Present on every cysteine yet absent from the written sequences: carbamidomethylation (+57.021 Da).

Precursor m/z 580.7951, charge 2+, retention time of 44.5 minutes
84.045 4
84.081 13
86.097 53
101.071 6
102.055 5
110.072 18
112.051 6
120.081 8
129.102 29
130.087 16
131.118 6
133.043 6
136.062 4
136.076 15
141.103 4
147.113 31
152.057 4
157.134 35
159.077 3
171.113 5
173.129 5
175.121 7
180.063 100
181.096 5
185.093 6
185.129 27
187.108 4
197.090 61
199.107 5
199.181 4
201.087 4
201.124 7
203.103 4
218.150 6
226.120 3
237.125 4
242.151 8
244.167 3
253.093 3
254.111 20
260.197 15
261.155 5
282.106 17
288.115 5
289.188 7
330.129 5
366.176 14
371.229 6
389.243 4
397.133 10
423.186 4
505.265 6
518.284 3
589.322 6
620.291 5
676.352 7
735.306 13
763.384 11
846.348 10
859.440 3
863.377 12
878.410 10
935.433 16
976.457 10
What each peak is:
84.05,E-H2O immonium
84.08,K-NH3 immonium
86.10,L/I immonium
101.07,Q immonium
102.06,E immonium
129.10,y1-H2O
130.09,y1-NH3
147.11,y1
157.13,a2
185.13,b2
201.12,y2-NH3
218.15,y2
289.19,y3
423.19,y8-H2O^2+
505.27,y5
620.29,y6
735.31,y7
846.35,y8-NH3
863.38,y8
976.46,y9
Proposed peptide: ALLQDDSEAAK (0.99)
Error: +3.1 ppm
Bond coverage: 8 of 10
Protein's organism: Caenorhabditis elegans

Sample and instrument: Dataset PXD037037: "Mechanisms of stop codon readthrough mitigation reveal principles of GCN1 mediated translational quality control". The study covers Caenorhabditis elegans and Homo sapiens. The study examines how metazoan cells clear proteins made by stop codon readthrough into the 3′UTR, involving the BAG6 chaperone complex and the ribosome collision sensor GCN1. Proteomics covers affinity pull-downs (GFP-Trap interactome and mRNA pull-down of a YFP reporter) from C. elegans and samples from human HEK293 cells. Digestion enzyme: trypsin. Mass spectrometer Q Exactive HF, fragmentation HCD.